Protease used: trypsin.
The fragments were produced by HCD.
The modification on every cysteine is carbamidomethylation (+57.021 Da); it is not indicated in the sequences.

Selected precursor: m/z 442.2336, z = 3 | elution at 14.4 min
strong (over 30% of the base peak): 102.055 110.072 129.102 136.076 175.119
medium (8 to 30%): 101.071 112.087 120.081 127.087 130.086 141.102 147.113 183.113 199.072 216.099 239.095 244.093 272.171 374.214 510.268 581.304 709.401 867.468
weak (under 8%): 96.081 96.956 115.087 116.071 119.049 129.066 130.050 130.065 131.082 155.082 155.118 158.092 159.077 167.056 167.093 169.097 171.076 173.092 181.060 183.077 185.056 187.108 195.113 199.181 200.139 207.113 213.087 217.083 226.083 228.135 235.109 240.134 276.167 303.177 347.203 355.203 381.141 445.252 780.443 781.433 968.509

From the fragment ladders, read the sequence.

The precursor is at m/z 442.2336, its charge is 3+, and its neutral mass is 1323.679 Da.

y ladder (C-terminus first), start = water + proton (19.018):
y1 175.119: +156.101 = R
y2 276.167: +101.048 = T
y3 347.203: +71.036 = A
y4 510.268: +163.065 = Y
y5 581.304: +71.036 = A
y6 709.401: +128.097 = K
y7 780.443: +71.042 = A
y8 867.468: +87.025 = S
y9 968.509: +101.041 = T
What remains between the final y ion and the whole peptide (MH+)? 356.18 = a gap of unknown composition

So far the sequence reads (356.18 Da)TSAKAYATR, with masses in place of the unread parts.

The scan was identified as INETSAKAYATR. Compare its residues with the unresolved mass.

356.18 = INE (calculated 356.170)
The peptide's calculated mass is 1323.678 Da.

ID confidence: confident
Ions assigned:
175.119: y1
276.167: y2
347.203: y3
510.268: y4
581.304: y5
709.401: y6
355.203: y6^2+
780.443: y7
867.468: y8
968.509: y9
228.135: b2
158.092: y1-NH3
200.139: a2
102.055: Imm-E
112.087: Imm-R-NH3
136.076: Imm-Y